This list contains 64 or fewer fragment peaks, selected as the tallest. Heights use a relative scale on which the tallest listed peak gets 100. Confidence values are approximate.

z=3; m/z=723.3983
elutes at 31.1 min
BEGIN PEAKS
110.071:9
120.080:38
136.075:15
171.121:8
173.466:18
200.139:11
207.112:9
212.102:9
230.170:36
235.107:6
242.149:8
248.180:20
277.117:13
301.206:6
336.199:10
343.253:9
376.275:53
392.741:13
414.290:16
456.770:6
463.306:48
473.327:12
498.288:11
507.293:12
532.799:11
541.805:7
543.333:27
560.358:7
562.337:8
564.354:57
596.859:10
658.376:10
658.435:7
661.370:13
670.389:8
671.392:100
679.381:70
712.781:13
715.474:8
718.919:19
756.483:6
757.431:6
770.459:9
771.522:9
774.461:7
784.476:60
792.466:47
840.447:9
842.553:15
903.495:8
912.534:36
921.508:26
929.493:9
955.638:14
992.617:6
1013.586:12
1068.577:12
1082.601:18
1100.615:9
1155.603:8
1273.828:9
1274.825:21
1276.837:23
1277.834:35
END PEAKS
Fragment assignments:
* 120.080 = immonium F
* 207.112 = SF-CO internal
* 230.170 = tag ion
* 235.107 = SF internal
* 242.149 = QL internal
* 277.117 = FE internal
* 301.206 = b1
* 376.275 = y1
* 414.290 = b2
* 463.306 = y2
* 543.333 = b3
* 564.354 = y3
* 661.370 = y4-H2O
* 671.392 = b4
* 679.381 = y4
* 756.483 = a5
* 774.461 = y5-H2O
* 784.476 = b5
* 792.466 = y5
* 903.495 = y6-H2O
* 912.534 = b6
* 921.508 = y6
* 1013.586 = b7
* 1068.577 = y7
* 1082.601 = b8-H2O
* 1100.615 = b8
* 1155.603 = y8
Sequence: [TMT6plex]-ALEQLQTSFELDTSK[TMT6plex], secure
Modified residues: a TMT 6/10/11-plex tag on the N-terminus and a TMT 6/10/11-plex tag on K15
Chemical formula: C90[13C]8H160N20[15N]2O32
Calculated monoisotopic mass: 2167.1778 Da
Precursor error: -2.2 ppm
Explained intensity: 63%
Cleavages seen: 14 of 14
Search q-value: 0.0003
From protein: GTPase-like protein (CTHT_0046920, G0S9R9)
Residues: 258-272
Organism: Chaetomium thermophilum
Observed mass: 2167.173 Da

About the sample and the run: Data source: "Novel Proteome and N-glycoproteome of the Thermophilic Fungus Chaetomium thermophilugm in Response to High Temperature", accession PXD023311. Derived from Thermochaetoides thermophila. Conditions of this sample: strain: CGMCC 3.17990; material: mycelium; medium: CCM medium; time: 3 days growth; temperature: 30, 50 and 55 °C mixed in one TMT set; fraction: 18. Digestion was done with trypsin. Tandem mass spectra were obtained on Q Exactive Plus by means of HCD fragmentation.